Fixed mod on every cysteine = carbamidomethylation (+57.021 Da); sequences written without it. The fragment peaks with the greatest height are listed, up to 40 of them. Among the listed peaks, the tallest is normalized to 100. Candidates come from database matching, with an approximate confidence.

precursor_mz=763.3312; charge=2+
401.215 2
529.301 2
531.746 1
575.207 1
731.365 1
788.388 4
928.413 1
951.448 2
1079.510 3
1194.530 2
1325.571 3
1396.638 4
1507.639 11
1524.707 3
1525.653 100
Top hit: EAMDQYGSDKPER (secure, 99%)
Formula: C62H96N18O25S | Intensity explained: 86% | Cleavages seen: 8 of 12 | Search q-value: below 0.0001 | Protein match: Aspartate--tRNA(Asp/Asn) ligase (aspS, B2UKU7) | Residues: 284-296 | Stretches of unproven order: E1-A2, S8-D9, P11-R13
Peak annotations: 401.215: y3, 529.301: y4, 731.365: y6, 788.388: y7, 951.448: y8, 1079.510: y9, 1194.530: y10, 1325.571: y11, 575.207: b5, 531.746: y9-NH3²⁺, 1525.653: precursor

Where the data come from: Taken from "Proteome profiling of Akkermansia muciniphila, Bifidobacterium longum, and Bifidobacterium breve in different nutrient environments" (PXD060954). The material is from Akkermansia muciniphila ATCC BAA-835. The sample: strain: ATCC BAA-835; treatment: monoculture; medium: BHI base medium; material: cell pellet; time: 24 h. Proteolysis was carried out with trypsin. These spectra were measured on timsTOF Pro.